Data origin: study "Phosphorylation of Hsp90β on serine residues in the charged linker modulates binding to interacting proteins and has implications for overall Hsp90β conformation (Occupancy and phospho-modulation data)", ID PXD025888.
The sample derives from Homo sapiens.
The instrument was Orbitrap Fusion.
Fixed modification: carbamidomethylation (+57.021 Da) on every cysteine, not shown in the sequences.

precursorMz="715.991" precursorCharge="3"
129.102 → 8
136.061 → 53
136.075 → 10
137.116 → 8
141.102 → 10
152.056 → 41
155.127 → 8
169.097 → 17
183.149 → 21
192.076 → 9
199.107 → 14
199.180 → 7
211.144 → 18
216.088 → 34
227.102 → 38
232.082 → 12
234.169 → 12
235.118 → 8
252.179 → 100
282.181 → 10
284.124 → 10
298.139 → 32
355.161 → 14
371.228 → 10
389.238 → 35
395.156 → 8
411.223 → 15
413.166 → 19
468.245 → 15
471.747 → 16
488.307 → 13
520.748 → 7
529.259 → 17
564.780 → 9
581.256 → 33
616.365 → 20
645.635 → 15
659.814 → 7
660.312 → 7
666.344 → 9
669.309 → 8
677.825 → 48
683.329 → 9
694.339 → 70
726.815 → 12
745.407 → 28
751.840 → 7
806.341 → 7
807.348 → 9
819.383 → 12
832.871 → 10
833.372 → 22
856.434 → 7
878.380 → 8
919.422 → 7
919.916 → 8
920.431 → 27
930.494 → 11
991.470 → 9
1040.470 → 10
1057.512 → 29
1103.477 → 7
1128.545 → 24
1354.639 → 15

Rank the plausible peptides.
LPAEGPEPEADS(ph)QEQVHPK(+8)
Certainty: near certain
Close rivals: none close

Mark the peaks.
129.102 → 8 unknown
136.061 → 53 unknown
136.075 → 10 unknown
137.116 → 8 y1-H2O+
141.102 → 10 PA-CO internal
152.056 → 41 unknown
155.127 → 8 y1+
169.097 → 17 PA internal
183.149 → 21 a2+
192.076 → 9 unknown
199.107 → 14 PE-CO internal
199.180 → 7 unknown
211.144 → 18 b2+
216.088 → 34 unknown
227.102 → 38 PE internal
232.082 → 12 unknown
234.169 → 12 y2-H2O+
235.118 → 8 HP internal
252.179 → 100 y2+
282.181 → 10 b3+
284.124 → 10 EGP internal
298.139 → 32 PAE internal
355.161 → 14 PAEG internal
371.228 → 10 y3-H2O+
389.238 → 35 y3+
395.156 → 8 unknown
411.223 → 15 b4+
413.166 → 19 EGPE internal
468.245 → 15 b5+
471.747 → 16 y8-H3PO4++
488.307 → 13 y4+
520.748 → 7 unknown
529.259 → 17 y9-H3PO4++
564.780 → 9 y10-H3PO4++
581.256 → 33 PAEGPE internal
616.365 → 20 y5+
645.635 → 15 unknown
659.814 → 7 unknown
660.312 → 7 unknown
666.344 → 9 a7+
669.309 → 8 unknown
677.825 → 48 y12-H3PO4++
683.329 → 9 precursor-H3PO4+++
694.339 → 70 b7+
726.815 → 12 y12++
745.407 → 28 y6+
751.840 → 7 unknown
806.341 → 7 unknown
807.348 → 9 unknown
819.383 → 12 y15-H3PO4++
832.871 → 10 unknown
833.372 → 22 unknown
856.434 → 7 y7-NH3+
878.380 → 8 unknown
919.422 → 7 y17-H3PO4++
919.916 → 8 y17-H3PO4++ 13C
920.431 → 27 b9+
930.494 → 11 unknown
991.470 → 9 b10+
1040.470 → 10 y8+
1057.512 → 29 y9-H3PO4+
1103.477 → 7 unknown
1128.545 → 24 y10-H3PO4+
1354.639 → 15 y12-H3PO4+

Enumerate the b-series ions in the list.
b2, b3, b4, b5, b7, b9 and b10.